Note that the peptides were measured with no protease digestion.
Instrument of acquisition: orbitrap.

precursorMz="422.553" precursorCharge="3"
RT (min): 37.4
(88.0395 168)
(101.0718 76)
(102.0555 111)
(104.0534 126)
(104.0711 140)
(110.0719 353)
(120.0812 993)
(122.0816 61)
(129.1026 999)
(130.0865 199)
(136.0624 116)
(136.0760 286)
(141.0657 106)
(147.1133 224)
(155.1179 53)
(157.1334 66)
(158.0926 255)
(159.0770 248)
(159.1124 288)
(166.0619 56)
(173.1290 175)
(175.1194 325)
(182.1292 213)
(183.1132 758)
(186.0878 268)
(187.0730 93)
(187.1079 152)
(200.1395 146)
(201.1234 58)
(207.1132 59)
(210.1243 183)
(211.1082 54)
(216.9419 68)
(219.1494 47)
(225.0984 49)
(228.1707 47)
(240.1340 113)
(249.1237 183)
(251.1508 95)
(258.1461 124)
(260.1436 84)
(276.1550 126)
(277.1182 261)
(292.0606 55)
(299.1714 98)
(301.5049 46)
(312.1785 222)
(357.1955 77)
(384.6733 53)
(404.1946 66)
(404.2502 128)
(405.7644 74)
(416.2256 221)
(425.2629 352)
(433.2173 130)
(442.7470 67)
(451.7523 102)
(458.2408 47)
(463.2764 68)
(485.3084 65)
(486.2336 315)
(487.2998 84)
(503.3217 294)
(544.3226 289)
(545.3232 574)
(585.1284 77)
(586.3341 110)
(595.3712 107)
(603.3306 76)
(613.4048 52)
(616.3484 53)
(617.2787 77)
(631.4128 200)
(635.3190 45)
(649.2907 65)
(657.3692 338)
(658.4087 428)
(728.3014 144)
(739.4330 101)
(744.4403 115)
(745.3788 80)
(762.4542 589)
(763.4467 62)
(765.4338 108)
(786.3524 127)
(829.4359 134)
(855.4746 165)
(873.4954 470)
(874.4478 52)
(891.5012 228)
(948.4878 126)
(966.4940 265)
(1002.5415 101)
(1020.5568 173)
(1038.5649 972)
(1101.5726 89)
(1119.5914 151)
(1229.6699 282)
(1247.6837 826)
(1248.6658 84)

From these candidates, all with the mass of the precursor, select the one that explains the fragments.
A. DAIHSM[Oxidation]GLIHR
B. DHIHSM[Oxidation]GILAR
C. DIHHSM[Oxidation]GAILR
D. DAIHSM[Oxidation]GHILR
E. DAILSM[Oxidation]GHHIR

A fits best. In terms of matched b and y ions, the counts are 8 for A, 1 for B, 1 for C, 6 for D and 4 for E.

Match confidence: firm, 99%
Ion assignments: Imm-H at 110.0719 | y3 at 425.2629 | y1 at 175.1194 | y8 at 966.4940 | y1-NH3 at 158.0926 | a2 at 159.0770 | y2 at 312.1785 | a1 at 88.0395 | b7 at 728.3014 | y7 at 829.4359 | Imm-M at 104.0534 | y8-H2O at 948.4878 | y7-CH4SO at 765.4338 | y5 at 595.3712 | b2 at 187.0730
Probable second peptide in the scan: QVFEMKVKEK (3+), giving y1 at 147.1133 | y2 at 276.1550 | y3 at 404.2502 | y4 at 503.3217 | y5 at 631.4128 | y6 at 762.4542 | y7 at 891.5012 | y8 at 1038.5649 | b9 at 1119.5914